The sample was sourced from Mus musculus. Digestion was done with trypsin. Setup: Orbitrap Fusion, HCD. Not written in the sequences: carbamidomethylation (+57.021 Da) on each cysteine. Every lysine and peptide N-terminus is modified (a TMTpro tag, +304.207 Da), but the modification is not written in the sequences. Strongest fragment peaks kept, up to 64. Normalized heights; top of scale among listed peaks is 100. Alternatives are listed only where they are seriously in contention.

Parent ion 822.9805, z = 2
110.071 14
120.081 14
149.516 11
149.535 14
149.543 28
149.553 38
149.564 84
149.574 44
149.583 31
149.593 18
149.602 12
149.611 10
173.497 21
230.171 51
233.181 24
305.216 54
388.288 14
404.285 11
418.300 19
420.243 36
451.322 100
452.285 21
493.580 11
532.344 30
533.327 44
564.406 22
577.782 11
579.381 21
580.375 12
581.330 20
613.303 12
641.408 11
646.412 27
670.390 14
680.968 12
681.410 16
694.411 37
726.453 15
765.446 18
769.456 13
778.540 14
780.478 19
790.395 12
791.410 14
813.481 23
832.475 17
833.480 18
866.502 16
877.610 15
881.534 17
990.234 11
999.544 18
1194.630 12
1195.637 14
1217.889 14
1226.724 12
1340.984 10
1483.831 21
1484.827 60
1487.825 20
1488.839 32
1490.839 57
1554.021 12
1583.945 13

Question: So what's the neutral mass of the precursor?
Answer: Evaluating 2 × (m/z − 1.00728) gives 1643.946 Da.

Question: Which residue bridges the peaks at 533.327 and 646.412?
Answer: That is a gap of 113.085, so it matches leucine or isoleucine (L/I) (residue mass 113.084).

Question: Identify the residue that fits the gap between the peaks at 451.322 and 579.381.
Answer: The gap comes to 128.059. The residue that fits is glutamine (Q), residue mass 128.059.

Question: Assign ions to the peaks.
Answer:
Imm-F 120.08
cleaved tag 305.22
b1 420.24
y1 451.32
b2 533.33
y2 579.38
b3 646.41
y3 726.45
y4 813.48
b5 832.48
b5 iso1 833.48
y6 999.54
b8 1194.63
b8 iso1 1195.64

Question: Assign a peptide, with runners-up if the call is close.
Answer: {"DLLGESFQK": "99%"}

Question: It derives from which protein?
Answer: E3 ubiquitin-protein ligase ZNF598 (Znf598, Q80YR4), residues 805 to 813.

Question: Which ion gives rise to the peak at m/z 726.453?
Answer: The m/z 726.453 peak is y3, meaning the last 3 residues (FQK), charge 1+.

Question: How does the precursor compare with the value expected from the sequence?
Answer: The m/z calculates to 822.9763, so the error is +5.2 ppm.